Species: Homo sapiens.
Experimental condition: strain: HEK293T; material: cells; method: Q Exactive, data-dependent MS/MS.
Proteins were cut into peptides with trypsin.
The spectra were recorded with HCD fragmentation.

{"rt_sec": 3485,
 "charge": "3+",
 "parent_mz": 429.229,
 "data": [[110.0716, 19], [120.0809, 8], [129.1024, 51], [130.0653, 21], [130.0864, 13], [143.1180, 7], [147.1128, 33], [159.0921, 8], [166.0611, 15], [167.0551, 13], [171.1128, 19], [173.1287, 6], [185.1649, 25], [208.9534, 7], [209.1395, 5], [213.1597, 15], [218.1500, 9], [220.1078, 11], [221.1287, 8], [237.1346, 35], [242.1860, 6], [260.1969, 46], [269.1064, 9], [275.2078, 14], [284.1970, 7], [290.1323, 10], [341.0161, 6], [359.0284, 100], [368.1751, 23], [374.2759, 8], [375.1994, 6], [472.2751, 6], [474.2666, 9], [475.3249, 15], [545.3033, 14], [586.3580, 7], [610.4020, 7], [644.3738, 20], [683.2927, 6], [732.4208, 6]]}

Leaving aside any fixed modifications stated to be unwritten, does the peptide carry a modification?
No, there is none to report.

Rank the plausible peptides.
1) VHMWEQTVKK 0.99

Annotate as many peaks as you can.
147.1128 -> y1, 275.2078 -> y2, 374.2759 -> y3, 475.3249 -> y4, 732.4208 -> y6, 237.1346 -> b2, 368.1751 -> b3, 683.2927 -> b5, 129.1024 -> y1-H2O, 130.0864 -> y1-NH3, 586.3580 -> y5-NH3, 209.1395 -> a2, 110.0716 -> immonium H, 159.0921 -> immonium W

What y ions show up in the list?
y1, y2, y3, y4 and y6.

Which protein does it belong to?
Structural maintenance of chromosomes protein 1A (SMC1A, Q14683), residues 835 to 844.

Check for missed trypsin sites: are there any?
Missed sites: 1, after K9.

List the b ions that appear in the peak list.
b2, b3 and b5.